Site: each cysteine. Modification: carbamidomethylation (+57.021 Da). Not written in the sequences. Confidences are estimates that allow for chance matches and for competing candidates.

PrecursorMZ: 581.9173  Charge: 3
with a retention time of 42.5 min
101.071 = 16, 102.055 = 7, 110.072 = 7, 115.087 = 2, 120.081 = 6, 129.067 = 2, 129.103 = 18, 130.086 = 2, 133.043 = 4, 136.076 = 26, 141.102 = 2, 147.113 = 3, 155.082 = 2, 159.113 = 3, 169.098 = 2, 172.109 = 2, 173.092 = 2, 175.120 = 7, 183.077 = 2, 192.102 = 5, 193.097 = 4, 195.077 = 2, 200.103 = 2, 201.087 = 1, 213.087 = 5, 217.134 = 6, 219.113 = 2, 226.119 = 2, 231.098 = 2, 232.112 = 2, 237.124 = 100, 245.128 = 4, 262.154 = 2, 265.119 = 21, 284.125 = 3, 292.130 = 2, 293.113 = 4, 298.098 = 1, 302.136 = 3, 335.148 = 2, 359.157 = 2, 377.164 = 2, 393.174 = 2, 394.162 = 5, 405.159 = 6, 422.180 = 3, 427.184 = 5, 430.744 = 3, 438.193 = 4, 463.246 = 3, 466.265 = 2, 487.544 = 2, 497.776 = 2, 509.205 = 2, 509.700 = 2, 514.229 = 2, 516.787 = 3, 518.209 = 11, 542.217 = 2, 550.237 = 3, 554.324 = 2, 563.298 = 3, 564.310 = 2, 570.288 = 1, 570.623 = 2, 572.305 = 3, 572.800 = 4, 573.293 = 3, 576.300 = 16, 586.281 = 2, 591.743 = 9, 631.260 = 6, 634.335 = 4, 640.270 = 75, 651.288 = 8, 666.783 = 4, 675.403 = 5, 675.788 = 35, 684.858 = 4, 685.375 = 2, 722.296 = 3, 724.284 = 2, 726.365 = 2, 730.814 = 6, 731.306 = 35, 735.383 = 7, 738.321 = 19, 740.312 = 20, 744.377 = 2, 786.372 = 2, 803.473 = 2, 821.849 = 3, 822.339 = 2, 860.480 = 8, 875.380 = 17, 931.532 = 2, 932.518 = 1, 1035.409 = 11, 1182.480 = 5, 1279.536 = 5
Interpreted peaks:
101.07,imm Q
110.07,imm H
120.08,imm F
133.04,imm C(cam)
136.08,imm Y
141.10,internal AP-CO
169.10,internal AP
173.09,internal Q(+0.98)A-CO
175.12,y1
201.09,internal Q(+0.98)A
237.12,a2
245.13,y2-NH3
262.15,y2
265.12,b2
293.11,internal YQ(+0.98)
298.10,internal CH
394.16,b3
405.16,y3-NH3
422.18,y3
438.19,y7++
509.21,y8-H2O++
509.70,y8-NH3++
518.21,y8++
542.22,internal PFCH
550.24,y4
591.74,y9++
631.26,y10-H2O++
640.27,y10++
651.29,y5
666.78,y11-H2O++
675.79,y11++
731.31,y12-H2O++
738.32,y6
740.31,y12++
821.85,y13++
875.38,y7
1035.41,y8
1182.48,y9
1279.54,y10
Plausible peptides:
  TYQ(+0.98)APFCHSTQCSR, probability 0.95
Molecular formula: C72H106N22O25S2
Error: +9.2 ppm
Bond coverage: 13 of 13
Measured neutral mass: 1742.730 Da
Order not fixed by the main ion series: none

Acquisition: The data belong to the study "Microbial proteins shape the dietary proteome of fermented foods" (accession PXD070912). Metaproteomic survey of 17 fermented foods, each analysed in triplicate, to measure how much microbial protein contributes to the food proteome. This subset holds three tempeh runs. Sample details: material: tempeh; extract: SDS lysate, S-Trap tryptic peptides. Enzyme: trypsin. The peptide ions were fragmented by HCD; the mass spectrometer was Orbitrap Exploris 480.